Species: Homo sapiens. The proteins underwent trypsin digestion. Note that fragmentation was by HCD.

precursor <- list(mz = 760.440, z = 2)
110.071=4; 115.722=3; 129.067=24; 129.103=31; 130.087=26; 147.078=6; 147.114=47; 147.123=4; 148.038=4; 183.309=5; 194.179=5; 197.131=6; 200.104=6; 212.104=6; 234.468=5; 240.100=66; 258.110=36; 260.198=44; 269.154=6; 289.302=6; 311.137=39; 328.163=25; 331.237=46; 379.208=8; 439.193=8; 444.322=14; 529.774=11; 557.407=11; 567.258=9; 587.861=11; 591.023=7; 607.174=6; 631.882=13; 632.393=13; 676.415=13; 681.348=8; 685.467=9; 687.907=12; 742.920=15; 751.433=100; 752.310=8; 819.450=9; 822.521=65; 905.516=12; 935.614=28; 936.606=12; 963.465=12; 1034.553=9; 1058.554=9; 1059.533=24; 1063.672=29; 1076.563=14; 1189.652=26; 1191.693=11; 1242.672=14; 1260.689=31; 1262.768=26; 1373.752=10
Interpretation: EQAQQLHQLLALK (prob. 0.99)
PTMs: none; Molecular formula: C67H114N20O20; Share of listed intensity explained: 79%; Bond coverage: 10 of 12; Protein match: Leucine-rich repeat and coiled-coil domain-containing protein 1 (LRRCC1, Q9C099); Protein positions: 572-584; Taxon: Homo sapiens; Residues whose order the peaks leave open: E1-Q2, A3-Q4
Explained peaks:
mz,ion
147.114,y1 +K
260.198,y2 +L
331.237,y3 +A
444.322,y4 +L
557.407,y5 +L
685.467,y6 +Q
822.521,y7 +H
935.614,y8 +L
1063.672,y9 +Q
1262.768,y11 +AQ
631.882,y11(2+)
258.110,b2 +EQ
963.465,b8
1076.563,b9 +L
1189.652,b10 +L
1260.689,b11 +A
1373.752,b12 +L
129.103,y1-18
130.087,y1-17
587.861,y10-17(2+)
240.100,b2-18
311.137,b3-18
439.193,b4-18
567.258,b5-18
1058.554,b9-18
1059.533,b9-17
529.774,b9-18(2+)
1242.672,b11-18
751.433,precursor-18(2+)
200.104,internal QA
328.163,internal QAQ
110.071,imm H